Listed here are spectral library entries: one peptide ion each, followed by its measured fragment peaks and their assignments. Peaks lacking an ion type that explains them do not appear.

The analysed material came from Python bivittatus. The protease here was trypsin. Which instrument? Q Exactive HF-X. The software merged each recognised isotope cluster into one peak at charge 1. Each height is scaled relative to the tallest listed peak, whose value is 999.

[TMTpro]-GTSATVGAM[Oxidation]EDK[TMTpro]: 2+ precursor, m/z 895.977
305.214 130 intact tag
362.236 101 b_1
435.287 33 a_2
451.320 443 y_1
463.284 101 b_2
522.321 39 a_3
550.315 113 b_3
566.347 118 y_2
593.358 61 a_4
621.353 191 b_4
694.407 34 a_5
695.389 108 y_3
704.390 59 b_5-H2O
722.400 290 b_5
778.427 141 y_4-CH4SO
793.474 92 a_6
803.458 114 b_6-H2O
821.469 292 b_6
842.421 52 y_4
849.466 73 y_5-CH4SO
878.491 147 b_7
906.485 305 y_6-CH4SO
921.530 32 a_8
949.528 184 b_8
970.483 176 y_6
1005.553 98 y_7-CH4SO
1032.563 52 b_9-CH4SO
1069.553 52 y_7
1096.561 34 b_9
1106.601 113 y_8-CH4SO
1161.606 52 b_10-CH4SO
1170.599 52 y_8
1177.637 49 y_9-CH4SO
1264.670 63 y_10-CH4SO
1276.633 175 b_11-CH4SO
1340.634 85 b_11
1365.718 31 y_11-CH4SO
1790.944 999 parent
Estimated probability: 0.99